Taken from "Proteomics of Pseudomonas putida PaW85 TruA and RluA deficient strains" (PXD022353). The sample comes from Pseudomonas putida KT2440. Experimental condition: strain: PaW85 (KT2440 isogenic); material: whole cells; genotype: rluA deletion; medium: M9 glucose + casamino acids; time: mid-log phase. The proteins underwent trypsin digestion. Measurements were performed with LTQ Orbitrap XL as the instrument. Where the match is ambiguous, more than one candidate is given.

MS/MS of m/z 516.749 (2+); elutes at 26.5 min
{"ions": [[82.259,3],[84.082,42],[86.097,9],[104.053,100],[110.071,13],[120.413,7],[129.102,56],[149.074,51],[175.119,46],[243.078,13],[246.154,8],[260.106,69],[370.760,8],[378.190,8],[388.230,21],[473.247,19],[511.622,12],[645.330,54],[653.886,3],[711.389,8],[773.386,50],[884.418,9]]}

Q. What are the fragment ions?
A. y(1)+ at 175.119, y(2)+ at 246.154, y(4)+ at 388.230, y(6)+ at 645.330, y(7)+ at 773.386, b(2)+ at 260.106, y(7)-H2O++ at 378.190, y(8)-NH3+ at 884.418, b(2)-NH3+ at 243.078, immonium M at 104.053

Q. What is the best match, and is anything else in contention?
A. MQQQEAAAR (99%)

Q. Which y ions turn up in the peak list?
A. y1, y2, y4, y6 and y7.